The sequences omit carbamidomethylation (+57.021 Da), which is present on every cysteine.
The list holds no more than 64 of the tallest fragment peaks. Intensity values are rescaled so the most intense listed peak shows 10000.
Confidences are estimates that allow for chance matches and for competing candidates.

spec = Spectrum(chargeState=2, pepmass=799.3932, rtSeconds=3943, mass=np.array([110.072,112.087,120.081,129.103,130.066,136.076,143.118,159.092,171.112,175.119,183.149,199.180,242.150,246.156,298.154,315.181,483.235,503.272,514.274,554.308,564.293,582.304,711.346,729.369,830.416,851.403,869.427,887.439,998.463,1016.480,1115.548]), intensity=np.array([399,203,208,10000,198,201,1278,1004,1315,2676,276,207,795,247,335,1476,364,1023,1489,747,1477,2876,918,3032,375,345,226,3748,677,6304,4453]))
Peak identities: 175.12 [y1], 246.16 [y2], 503.27 [y4], 729.37 [y6], 830.42 [y7], 887.44 [y8], 1016.48 [y9], 1115.55 [y10], 483.24 [b4], 582.30 [b5], 711.35 [b6], 998.46 [y9-H2O], 564.29 [b5-H2O], 851.40 [b8-H2O], 554.31 [a5], 315.18 [int(WK)], 112.09 [R-NH3 immonium], 159.09 [W immonium]
First choice: [Gln->pyro-Glu]-QGWKVEGTPEWAAR
Confidence: 99%
Calculated mass: 1596.7685 Da
Share of listed intensity explained: 65%
Bonds covered: 8 of 13
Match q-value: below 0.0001

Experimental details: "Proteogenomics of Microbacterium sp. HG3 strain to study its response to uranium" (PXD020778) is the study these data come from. Taxonomy: Microbacterium sp. The study examines the proteome of Microbacterium sp. HG3 exposed to 10 µM uranyl nitrate compared with unexposed control cultures. Samples were taken 30 min, 4 h and 24 h after exposure, and spectra were searched against a protein database derived from the strain's complete genome. The sample: strain: HG3. Enzymatic digestion was performed using trypsin. Data acquired on Q Exactive HF.